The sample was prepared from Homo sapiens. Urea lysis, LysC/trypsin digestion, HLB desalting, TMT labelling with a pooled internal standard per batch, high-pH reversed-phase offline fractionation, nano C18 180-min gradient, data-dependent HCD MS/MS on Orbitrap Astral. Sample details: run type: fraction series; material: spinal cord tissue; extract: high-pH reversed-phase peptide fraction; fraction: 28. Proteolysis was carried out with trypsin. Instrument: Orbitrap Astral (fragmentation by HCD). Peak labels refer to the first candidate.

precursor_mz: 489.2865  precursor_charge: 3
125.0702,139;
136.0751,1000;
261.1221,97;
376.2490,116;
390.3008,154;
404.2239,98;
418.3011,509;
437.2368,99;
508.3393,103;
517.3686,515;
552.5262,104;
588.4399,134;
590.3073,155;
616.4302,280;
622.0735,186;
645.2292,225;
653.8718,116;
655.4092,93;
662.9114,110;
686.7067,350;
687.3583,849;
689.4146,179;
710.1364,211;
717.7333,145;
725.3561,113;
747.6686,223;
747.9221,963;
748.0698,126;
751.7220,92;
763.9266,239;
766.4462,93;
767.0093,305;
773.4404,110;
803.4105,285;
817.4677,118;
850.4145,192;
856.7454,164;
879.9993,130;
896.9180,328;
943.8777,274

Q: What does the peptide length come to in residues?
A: Peptide length = 9 residues.

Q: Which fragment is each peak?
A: imm. Y (136.08), a1 (390.30), y3 (404.22), b1 (418.30), b2 (517.37), a3 (588.44), y4 (590.31), b3 (616.43), y5 (687.36), y6 (850.41)

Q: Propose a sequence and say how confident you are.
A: [+304.2071]-LVVYPWTQR
Estimated probability: 0.99